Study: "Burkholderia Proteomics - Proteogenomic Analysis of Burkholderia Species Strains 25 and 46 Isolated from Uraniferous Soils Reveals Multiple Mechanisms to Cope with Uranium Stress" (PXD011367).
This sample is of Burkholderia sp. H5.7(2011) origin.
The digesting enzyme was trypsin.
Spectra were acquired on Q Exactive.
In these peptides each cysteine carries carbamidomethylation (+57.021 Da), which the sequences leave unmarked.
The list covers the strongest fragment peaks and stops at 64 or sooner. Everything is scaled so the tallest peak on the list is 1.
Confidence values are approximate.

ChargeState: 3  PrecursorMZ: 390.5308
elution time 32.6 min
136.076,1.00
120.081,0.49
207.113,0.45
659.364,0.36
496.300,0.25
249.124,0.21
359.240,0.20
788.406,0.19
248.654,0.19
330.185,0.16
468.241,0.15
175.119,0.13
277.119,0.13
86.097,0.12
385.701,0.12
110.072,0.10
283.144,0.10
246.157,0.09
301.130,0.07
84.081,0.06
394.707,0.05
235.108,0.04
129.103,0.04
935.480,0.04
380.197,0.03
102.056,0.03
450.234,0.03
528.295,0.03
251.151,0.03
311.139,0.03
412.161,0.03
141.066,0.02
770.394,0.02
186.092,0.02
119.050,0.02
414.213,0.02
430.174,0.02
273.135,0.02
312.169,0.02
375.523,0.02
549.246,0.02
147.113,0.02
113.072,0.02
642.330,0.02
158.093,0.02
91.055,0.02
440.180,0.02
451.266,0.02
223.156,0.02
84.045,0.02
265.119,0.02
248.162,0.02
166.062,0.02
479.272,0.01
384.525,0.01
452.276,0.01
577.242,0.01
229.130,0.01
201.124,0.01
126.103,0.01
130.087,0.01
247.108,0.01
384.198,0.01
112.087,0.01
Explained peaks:
175.119  y1 +R
246.157  y2 +A
359.240  y3 +L
496.300  y4 +H
248.654  y4 2+
659.364  y5 +Y
330.185  y5 2+
788.406  y6 +E
394.707  y6 2+
935.480  y7 +F
468.241  y7 2+
235.108  b2 +AY
158.093  y1-NH3
229.130  y2-NH3
479.272  y4-NH3
770.394  y6-H2O
385.701  y6-H2O 2+
207.113  a2
384.525  precursor-H2O 3+
223.156  int. HL-CO
249.124  int. FE-CO
251.151  int. HL
273.135  int. YH-CO
277.119  int. FE
283.144  int. YF-CO
301.130  int. YH
311.139  int. YF
412.161  int. EYH-H2O
414.213  int. YHL
430.174  int. EYH
440.180  int. YFE
577.242  int. FEYH
84.045  immonium E-H2O
86.097  immonium L/I
102.056  immonium E
110.072  immonium H
112.087  immonium R-NH3
120.081  immonium F
136.076  immonium Y
Call: AYFEYHLAR 99%
Mods: none | Elemental formula: C56H76N14O14 | Calculated mass: 1168.5665 Da | Mass error: +3.4 ppm | Matched intensity: 90% | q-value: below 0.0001 | Neutral mass: 1168.571 Da | Stretches of unproven order: A1-Y2